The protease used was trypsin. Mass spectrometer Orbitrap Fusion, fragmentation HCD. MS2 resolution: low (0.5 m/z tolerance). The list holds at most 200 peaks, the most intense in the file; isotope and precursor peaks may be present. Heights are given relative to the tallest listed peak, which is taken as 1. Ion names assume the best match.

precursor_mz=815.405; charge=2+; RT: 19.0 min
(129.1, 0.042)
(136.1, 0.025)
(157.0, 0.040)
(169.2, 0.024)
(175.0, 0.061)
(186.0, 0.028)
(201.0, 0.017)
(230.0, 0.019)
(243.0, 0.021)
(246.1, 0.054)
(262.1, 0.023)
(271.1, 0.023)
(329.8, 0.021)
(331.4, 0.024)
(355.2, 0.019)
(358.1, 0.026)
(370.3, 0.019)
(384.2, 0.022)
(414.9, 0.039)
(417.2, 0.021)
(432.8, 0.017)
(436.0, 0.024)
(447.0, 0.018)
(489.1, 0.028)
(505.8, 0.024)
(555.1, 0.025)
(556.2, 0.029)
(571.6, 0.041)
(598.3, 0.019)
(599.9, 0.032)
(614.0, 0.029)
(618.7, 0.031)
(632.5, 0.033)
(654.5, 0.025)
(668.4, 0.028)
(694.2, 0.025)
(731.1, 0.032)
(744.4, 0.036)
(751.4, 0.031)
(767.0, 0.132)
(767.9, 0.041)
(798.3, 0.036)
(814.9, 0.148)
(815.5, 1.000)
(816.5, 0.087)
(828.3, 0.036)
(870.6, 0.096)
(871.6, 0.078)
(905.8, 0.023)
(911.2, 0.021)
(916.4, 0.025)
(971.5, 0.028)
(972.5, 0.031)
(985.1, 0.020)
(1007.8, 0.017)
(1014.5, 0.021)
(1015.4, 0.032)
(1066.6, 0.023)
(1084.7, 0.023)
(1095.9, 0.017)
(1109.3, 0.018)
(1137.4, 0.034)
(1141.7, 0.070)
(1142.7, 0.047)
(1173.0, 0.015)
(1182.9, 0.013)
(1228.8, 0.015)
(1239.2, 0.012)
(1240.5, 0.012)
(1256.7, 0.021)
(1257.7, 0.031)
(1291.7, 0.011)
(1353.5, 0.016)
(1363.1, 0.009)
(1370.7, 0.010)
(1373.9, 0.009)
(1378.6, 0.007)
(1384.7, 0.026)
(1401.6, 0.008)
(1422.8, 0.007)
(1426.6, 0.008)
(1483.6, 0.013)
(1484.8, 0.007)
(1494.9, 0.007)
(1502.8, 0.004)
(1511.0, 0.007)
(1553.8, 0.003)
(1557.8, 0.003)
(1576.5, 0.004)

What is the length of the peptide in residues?
Peptide length = 14 residues.

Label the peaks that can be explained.
129.1 [y1-H2O]; 246.1 [b2]; 262.1 [y2]; 436.0 [y7++]; 489.1 [b4]; 571.6 [y10++]; 870.6 [y7]; 971.5 [y8]; 1066.6 [y9-H2O]; 1084.7 [y9]; 1141.7 [y10]; 1142.7 [y10 iso1]; 1256.7 [y11]; 1384.7 [y12]; 1483.6 [b13]; 1484.8 [b13 iso1]

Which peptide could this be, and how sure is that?
MNQDGLTPQQRVDK, very high

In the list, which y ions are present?
y2, y7, y8, y9, y10, y11 and y12.